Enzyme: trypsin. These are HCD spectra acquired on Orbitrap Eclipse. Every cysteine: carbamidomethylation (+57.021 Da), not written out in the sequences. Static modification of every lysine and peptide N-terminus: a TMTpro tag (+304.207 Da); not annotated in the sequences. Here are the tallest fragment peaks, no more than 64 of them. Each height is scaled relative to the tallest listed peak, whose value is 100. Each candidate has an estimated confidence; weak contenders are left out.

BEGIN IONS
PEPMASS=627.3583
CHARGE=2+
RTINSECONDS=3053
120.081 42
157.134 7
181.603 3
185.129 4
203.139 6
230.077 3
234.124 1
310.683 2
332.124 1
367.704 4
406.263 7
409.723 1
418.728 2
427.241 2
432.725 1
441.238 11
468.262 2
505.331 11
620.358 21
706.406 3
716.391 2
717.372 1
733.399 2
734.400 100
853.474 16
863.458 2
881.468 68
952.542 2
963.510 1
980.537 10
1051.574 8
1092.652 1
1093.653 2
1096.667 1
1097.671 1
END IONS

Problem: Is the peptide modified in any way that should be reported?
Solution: No modification to report.

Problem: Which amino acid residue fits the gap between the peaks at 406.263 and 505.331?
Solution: Subtraction gives 99.068, which matches the residue mass of valine (V) (99.068).

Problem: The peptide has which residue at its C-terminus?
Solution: Residue: alanine (A).

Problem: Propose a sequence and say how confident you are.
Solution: TVDNFVALA (almost certain, 99%)

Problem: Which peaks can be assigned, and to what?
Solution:
120.081: F immonium
185.129: y2-H2O+
203.139: y2+
230.077: internal DN
406.263: b1+
505.331: b2+
620.358: b3+
706.406: a4+
716.391: b4-H2O+
717.372: b4-NH3+
734.400: b4+
853.474: a5+
863.458: b5-H2O+
881.468: b5+
952.542: a6+
963.510: b6-NH3+
980.537: b6+
1051.574: b7+

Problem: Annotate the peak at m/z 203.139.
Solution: The m/z 203.139 peak is y2+, meaning the last 2 residues (LA), charge 1+.

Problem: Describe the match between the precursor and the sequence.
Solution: Calc. m/z 627.3567, error +2.6 ppm.